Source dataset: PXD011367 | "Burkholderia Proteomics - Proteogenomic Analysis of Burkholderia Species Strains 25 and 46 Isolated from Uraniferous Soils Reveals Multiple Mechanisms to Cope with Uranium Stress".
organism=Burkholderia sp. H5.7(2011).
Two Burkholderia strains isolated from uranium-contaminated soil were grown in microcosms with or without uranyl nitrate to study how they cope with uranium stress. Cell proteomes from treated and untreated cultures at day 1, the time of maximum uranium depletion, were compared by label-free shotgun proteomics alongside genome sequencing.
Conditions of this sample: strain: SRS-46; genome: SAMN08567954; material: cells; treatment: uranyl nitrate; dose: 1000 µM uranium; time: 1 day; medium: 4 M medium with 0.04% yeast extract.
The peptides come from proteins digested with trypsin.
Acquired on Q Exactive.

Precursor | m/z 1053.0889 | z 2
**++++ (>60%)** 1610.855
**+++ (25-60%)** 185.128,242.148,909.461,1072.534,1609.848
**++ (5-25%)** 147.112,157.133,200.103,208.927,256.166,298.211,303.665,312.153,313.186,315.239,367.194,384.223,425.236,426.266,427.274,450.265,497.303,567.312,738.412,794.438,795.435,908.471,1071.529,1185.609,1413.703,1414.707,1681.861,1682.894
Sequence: AILQAPVDLLYNGGIGTYVK
Confidence: probable, 90%
Formula: C98H157N23O28
Theoretical neutral mass: 2104.1568 Da
Mass error: +3.0 ppm
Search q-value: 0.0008
Measured neutral mass: 2104.163 Da
Annotated peaks: 147.112 y1+, 157.133 a2+, 185.128 b2+, 298.211 b3+, 312.153 PVD internal, 313.186 LQA internal, 425.236 PVDL internal, 426.266 b4+, 497.303 b5+, 567.312 y5+, 794.438 y8+, 908.471 y9+, 1071.529 y10+